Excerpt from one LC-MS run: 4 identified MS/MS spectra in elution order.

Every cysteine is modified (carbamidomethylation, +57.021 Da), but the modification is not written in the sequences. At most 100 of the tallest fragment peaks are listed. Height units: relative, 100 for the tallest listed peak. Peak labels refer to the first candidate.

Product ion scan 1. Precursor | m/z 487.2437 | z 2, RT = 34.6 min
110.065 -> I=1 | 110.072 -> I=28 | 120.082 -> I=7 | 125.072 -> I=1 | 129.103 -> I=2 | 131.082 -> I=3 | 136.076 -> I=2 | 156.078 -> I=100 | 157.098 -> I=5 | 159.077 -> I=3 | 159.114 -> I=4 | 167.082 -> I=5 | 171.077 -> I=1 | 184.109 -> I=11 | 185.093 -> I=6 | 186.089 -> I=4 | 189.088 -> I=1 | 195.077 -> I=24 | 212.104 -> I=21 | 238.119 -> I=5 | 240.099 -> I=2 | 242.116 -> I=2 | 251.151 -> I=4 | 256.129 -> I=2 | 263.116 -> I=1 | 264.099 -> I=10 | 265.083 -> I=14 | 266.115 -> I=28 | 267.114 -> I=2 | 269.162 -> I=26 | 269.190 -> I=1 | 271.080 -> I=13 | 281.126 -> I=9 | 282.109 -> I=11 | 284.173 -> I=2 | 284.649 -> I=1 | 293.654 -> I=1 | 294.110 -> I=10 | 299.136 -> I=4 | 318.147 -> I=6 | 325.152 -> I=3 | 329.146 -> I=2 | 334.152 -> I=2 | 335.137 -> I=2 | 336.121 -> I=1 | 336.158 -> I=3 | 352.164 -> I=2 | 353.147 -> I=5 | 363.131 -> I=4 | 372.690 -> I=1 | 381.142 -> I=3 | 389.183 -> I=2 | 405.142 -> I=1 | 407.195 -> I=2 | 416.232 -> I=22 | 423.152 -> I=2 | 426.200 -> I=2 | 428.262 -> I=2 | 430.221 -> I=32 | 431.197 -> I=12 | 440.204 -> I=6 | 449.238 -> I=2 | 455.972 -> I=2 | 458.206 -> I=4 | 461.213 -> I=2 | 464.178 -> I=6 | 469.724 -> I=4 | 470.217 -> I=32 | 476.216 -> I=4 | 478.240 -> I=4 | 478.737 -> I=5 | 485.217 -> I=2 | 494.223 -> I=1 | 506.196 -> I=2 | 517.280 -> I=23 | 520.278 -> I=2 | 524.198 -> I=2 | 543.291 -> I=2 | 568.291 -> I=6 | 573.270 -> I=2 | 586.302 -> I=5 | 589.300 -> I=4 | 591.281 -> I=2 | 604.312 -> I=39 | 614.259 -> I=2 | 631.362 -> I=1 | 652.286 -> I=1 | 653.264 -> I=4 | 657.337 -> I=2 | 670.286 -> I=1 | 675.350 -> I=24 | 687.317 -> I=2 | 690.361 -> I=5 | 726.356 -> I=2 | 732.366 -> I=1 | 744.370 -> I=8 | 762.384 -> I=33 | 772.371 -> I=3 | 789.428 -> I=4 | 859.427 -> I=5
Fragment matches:
y1 156.078
y2 269.162
y3 416.232
y4 517.280
y5 604.312
y6 675.350
y7 762.384
y8 859.427
y8++ 430.221
b2 212.104
b3 299.136
y2-H2O 251.151
y5-H2O 586.302
y5-H2O++ 293.654
y6-H2O 657.337
y7-H2O 744.370
y7-H2O++ 372.690
b2-NH3 195.077
b3-H2O 281.126
b3-NH3 282.109
b4-H2O 352.164
b4-NH3 353.147
b7-H2O 687.317
a2 184.109
prec-H2O++ 478.240
int. SA-CO 131.082
int. PS-CO 157.098
int. SA 159.077
int. PS-H2O 167.082
int. ST-H2O 171.077
int. PS 185.093
int. ST 189.088
int. PSA-H2O 238.119
int. PSA 256.129
int. STF-H2O 318.147
int. STF 336.158
int. ASTF 407.195
int. PSASTF 591.281
immonium H 110.072
immonium F 120.082
Best candidate: NPSASTFLH
Est. probability: 99%
Alternative assignments: none
Elemental formula: C43H64N12O14; Backbone bonds with an ion: 8 of 8; Observed mass: 972.473 Da

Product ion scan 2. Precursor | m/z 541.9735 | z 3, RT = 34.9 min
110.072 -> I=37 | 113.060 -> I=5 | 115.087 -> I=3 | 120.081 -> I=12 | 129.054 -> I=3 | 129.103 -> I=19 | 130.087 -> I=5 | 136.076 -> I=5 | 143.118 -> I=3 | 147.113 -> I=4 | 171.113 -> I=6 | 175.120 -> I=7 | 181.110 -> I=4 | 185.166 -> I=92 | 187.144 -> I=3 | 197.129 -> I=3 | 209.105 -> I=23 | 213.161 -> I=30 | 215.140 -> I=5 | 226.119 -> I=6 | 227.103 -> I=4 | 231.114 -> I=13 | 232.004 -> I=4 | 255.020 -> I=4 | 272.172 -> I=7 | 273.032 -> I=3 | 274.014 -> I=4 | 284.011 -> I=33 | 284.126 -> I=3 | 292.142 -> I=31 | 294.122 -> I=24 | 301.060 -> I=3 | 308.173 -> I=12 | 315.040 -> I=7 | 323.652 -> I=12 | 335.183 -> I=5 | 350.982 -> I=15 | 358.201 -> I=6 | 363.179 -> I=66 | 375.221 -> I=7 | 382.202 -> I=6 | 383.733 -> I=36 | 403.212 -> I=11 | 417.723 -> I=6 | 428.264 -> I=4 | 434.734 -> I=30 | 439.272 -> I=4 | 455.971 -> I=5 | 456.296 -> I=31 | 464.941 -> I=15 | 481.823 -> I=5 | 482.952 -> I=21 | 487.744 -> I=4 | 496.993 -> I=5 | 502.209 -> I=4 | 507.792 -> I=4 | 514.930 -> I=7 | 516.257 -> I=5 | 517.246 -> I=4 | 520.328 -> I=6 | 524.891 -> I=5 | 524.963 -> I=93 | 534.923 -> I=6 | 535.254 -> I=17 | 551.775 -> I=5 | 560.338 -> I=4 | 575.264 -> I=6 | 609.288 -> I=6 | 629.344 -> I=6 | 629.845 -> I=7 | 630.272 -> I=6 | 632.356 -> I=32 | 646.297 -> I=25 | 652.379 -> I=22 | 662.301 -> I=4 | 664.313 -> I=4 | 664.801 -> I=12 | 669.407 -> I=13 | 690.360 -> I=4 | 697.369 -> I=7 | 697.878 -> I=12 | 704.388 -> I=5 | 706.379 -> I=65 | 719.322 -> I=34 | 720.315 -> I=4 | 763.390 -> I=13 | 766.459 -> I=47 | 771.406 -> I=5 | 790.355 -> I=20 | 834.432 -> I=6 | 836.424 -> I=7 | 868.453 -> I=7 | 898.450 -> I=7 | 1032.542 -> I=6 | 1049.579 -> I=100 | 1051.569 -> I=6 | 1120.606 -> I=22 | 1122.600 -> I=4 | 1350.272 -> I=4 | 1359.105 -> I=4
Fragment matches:
y4 428.264
y6 669.407
y7 766.459
y7++ 383.733
y10 1049.579
y11 1120.606
y12++ 629.344
y14++ 706.379
b2 213.161
y6-NH3 652.379
y7-NH3++ 375.221
y14-H2O++ 697.369
a2 185.166
int. APG 226.119
int. PGE 284.126
int. PGH 292.142
int. PGHA 363.179
immonium H 110.072
y12++ M+1 629.845
Best candidate: LVPGHAPGEPQLRPVG
Est. probability: 90%
Alternative assignments: none
Elemental formula: C73H118N22O20; Backbone bonds with an ion: 7 of 15; Observed mass: 1622.899 Da

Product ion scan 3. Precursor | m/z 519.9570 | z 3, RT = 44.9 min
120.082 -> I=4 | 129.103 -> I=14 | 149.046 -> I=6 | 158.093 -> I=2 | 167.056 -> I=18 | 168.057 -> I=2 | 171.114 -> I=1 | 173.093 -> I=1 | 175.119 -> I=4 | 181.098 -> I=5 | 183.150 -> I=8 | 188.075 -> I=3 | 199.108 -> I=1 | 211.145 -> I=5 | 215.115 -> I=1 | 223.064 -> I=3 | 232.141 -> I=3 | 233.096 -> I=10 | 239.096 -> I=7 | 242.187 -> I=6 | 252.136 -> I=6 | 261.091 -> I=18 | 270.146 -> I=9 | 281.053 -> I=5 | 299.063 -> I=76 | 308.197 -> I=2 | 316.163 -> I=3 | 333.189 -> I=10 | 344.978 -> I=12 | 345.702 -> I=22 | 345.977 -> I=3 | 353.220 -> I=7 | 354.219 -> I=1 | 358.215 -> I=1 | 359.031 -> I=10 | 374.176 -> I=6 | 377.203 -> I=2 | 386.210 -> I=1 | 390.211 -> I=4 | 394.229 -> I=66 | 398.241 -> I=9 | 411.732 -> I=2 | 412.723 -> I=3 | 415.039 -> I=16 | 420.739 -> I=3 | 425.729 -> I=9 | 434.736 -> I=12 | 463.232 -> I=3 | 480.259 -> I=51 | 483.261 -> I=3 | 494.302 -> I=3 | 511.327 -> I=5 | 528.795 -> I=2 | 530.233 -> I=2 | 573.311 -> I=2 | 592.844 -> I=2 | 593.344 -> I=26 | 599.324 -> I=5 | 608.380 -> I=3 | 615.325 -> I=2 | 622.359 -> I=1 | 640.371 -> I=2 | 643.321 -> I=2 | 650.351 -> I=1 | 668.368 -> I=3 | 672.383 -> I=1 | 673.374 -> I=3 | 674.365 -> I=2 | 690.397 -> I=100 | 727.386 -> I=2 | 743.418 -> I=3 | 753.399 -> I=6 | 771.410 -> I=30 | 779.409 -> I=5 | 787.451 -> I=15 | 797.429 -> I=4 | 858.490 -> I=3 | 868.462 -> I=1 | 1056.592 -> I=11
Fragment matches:
y1 175.119
y2 232.141
y3 333.189
y4 480.259
y5 593.344
y6 690.397
y6++ 345.702
y7 787.451
y7++ 394.229
y8 858.490
y10 1056.592
y10++ 528.795
y11++ 592.844
b2 261.091
b3 374.176
b5 599.324
b7 771.410
b7++ 386.210
b8 868.462
b8++ 434.736
b9++ 483.261
y1-NH3 158.093
y2-NH3 215.115
y3-NH3 316.163
y4-NH3 463.232
y6-H2O 672.383
y6-NH3 673.374
y8-H2O++ 420.739
b7-H2O 753.399
b7-H2O++ 377.203
b8-H2O++ 425.729
a2 233.096
a7 743.418
int. PT-CO 171.114
int. TA 173.093
int. PT-H2O 181.098
int. PI-CO 183.150
int. PT 199.108
int. PI 211.145
int. LK 242.187
int. PTA-H2O 252.136
int. PTA 270.146
int. PPI 308.197
int. PIF 358.215
int. KPTA 398.241
immonium F 120.082
Best candidate: MELKPTAPPIFTGR
Est. probability: 99%
Alternative assignments: none
Elemental formula: C71H116N18O19S; Backbone bonds with an ion: 12 of 13; Observed mass: 1556.849 Da

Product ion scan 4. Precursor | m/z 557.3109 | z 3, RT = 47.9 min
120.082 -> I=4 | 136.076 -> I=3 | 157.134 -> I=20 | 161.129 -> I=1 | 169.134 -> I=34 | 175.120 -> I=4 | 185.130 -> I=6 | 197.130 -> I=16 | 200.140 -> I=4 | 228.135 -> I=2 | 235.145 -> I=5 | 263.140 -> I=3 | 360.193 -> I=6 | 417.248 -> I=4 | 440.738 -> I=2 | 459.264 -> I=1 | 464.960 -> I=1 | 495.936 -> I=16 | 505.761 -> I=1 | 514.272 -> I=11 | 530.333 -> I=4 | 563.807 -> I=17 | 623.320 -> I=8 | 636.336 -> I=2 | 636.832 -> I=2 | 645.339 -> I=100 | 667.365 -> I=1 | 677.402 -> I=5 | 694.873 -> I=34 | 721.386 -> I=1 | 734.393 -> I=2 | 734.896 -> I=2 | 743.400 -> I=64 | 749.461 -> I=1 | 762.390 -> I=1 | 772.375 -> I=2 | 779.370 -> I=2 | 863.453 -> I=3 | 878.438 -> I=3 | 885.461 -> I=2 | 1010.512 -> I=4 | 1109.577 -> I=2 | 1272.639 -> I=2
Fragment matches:
y1 175.120
y5 623.320
y7++ 440.738
y8++ 514.272
y9++ 563.807
y10++ 645.339
y11++ 694.873
y12++ 743.400
y12+++ 495.936
b2 185.130
y6-NH3 762.390
y8-NH3 1010.512
y8-NH3++ 505.761
y9-NH3 1109.577
y10-NH3 1272.639
y10-H2O++ 636.336
y10-NH3++ 636.832
y12-H2O++ 734.393
a2 157.134
int. PV-CO 169.134
int. PV 197.130
int. VY-CO 235.145
int. VY 263.140
int. PVY 360.193
int. PVYV 459.264
immonium F 120.082
immonium Y 136.076
y12-H2O++ M+1 734.896
Best candidate: ALPVYVFTRPTYSR
Est. probability: 99%
Alternative assignments: none
Elemental formula: C79H120N20O20; Backbone bonds with an ion: 8 of 13; Observed mass: 1668.911 Da

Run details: Derived from Homo sapiens. Spectra were acquired by HCD fragmentation.